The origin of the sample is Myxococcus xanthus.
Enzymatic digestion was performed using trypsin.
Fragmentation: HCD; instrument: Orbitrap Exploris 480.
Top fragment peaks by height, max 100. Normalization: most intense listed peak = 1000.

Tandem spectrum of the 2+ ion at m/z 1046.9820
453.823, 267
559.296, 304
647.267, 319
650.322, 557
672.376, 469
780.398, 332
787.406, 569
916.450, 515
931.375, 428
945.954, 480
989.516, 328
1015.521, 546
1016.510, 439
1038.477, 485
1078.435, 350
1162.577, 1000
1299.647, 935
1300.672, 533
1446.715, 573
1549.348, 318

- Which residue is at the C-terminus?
  It is arginine (R).

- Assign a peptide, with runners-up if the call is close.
    SDSEDLFHFVEDIANQAR	0.99

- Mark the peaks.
  559.296 is y5, 672.376 is y6 +I, 787.406 is y7 +D, 916.450 is y8 +E, 1015.521 is y9 +V, 1162.577 is y10 +F, 1299.647 is y11 +H, 650.322 is y11++, 1446.715 is y12 +F, 780.398 is y13++ +L, 945.954 is y16++ +SED, 931.375 is b8, 1078.435 is b9 +F, 1038.477 is precursor-NH3++

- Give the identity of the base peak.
  Peak m/z 1162.577 -> y10: the last 10 residues (FVEDIANQAR), charge 1+.

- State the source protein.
  Deoxyribose-phosphate aldolase (deoC, A0A7Y4IIG1), residues 2 to 19.

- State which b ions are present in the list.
  b8 and b9.

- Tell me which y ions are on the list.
  y5, y6, y7, y8, y9, y10, y11, y12, y13 and y16.